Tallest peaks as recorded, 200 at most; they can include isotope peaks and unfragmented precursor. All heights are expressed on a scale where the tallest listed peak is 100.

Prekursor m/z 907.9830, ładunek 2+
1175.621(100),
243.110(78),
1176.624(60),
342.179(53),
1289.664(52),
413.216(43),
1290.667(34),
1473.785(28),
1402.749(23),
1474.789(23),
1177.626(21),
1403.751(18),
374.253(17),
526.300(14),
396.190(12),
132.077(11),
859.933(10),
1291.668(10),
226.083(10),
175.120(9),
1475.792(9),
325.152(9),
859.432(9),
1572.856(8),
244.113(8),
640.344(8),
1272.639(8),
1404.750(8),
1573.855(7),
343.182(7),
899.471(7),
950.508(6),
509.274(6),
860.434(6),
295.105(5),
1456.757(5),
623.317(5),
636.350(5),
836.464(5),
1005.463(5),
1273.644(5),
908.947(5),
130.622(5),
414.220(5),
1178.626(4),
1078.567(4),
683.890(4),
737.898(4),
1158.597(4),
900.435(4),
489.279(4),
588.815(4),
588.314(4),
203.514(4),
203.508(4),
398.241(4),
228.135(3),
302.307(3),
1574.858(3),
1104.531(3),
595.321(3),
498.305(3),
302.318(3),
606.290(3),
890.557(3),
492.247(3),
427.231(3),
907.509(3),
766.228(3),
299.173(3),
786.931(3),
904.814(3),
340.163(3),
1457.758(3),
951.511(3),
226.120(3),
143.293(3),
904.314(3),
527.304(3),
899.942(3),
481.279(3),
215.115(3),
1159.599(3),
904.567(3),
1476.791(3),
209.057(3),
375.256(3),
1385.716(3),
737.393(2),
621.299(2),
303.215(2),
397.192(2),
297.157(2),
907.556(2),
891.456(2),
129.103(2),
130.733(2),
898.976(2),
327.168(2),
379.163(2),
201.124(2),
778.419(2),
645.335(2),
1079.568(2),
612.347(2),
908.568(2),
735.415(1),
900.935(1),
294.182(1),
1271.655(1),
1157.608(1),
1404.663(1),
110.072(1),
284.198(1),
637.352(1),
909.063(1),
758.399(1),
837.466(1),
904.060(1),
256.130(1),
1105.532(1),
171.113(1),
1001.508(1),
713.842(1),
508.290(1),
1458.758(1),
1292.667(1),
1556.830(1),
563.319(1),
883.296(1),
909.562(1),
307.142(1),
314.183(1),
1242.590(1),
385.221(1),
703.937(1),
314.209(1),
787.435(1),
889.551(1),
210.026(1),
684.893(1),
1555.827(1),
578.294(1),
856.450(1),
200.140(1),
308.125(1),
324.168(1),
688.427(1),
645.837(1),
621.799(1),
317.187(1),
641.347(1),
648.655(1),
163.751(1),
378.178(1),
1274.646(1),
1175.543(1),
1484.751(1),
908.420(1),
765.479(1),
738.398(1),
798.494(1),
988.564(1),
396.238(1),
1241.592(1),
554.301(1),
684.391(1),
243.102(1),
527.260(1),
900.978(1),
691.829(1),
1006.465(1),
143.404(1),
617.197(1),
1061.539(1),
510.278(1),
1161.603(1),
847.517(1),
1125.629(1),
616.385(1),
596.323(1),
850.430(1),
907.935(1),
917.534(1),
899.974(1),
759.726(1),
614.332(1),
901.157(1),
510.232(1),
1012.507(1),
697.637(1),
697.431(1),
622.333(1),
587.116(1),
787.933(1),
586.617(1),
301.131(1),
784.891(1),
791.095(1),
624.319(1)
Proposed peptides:
  NQVALNPQNTVFDAKR [99%]
Theoretical neutral mass: 1813.9435 Da; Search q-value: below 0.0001; Order not shown by the fragments: N1-Q2
Annotation:
y1+ 175.12
y2+ 303.22
y3+ 374.25
y4+ 489.28
y5+ 636.35
y6+ 735.42
y7+ 836.46
y8+ 950.51
y9+ 1078.57
y10+ 1175.62
y10++ 588.31
y11+ 1289.66
y11++ 645.34
y12+ 1402.75
y13+ 1473.79
y14+ 1572.86
y14++ 786.93
b2+ 243.11
b3+ 342.18
b4+ 413.22
b5+ 526.30
b6+ 640.34
b7+ 737.39
y9-NH3+ 1061.54
y10-H2O+ 1157.61
y10-NH3+ 1158.60
y11-H2O+ 1271.66
y11-NH3+ 1272.64
y12-NH3+ 1385.72
y13-NH3+ 1456.76
y14-NH3+ 1555.83
y14-NH3++ 778.42
b2-NH3+ 226.08
b3-H2O+ 324.17
b3-NH3+ 325.15
b4-NH3+ 396.19
b5-H2O+ 508.29
b5-NH3+ 509.27
b6-H2O+ 622.33
b6-NH3+ 623.32
b11-H2O+ 1161.60
a2+ 215.12
a3+ 314.18
a4+ 385.22
a5+ 498.31
a6+ 612.35
parent-H2O++ 898.98
parent-NH3++ 899.47
int VA 171.11
int AK 200.14
int TV 201.12
int PQ 226.12
int QV 228.14
int VAL 284.20
int QVA 299.17
int NPQ 340.16
int VALN 398.24
b2+ iso1 244.11
b3+ iso1 343.18
y3+ iso1 375.26
b4-NH3+ iso1 397.19
b4+ iso1 414.22
b5-NH3+ iso1 510.28
b5+ iso1 527.30
y10++ iso1 588.82
b6-NH3+ iso1 624.32
y5+ iso1 637.35
b6+ iso1 641.35
y11++ iso1 645.84
b7+ iso1 738.40
y14++ iso1 787.44
y14++ iso2 787.93
y7+ iso1 837.47
parent-NH3++ iso1 899.97
y8+ iso1 951.51
y9+ iso1 1079.57
y10-NH3+ iso1 1159.60
y10+ iso1 1176.62
y10+ iso2 1177.63
y10+ iso3 1178.63
y11-NH3+ iso1 1273.64
y11-NH3+ iso2 1274.65
y11+ iso1 1290.67
y11+ iso2 1291.67
y11+ iso3 1292.67
y12+ iso1 1403.75
y12+ iso2 1404.75
y13-NH3+ iso1 1457.76
y13-NH3+ iso2 1458.76
y13+ iso1 1474.79
y13+ iso2 1475.79
y13+ iso3 1476.79
y14-NH3+ iso1 1556.83
y14+ iso1 1573.86
y14+ iso2 1574.86

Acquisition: Organism: Bos taurus. Experimental condition: material: in vitro matured oocytes (pool of 200). Protease: trypsin. Instrument of acquisition: Q Exactive.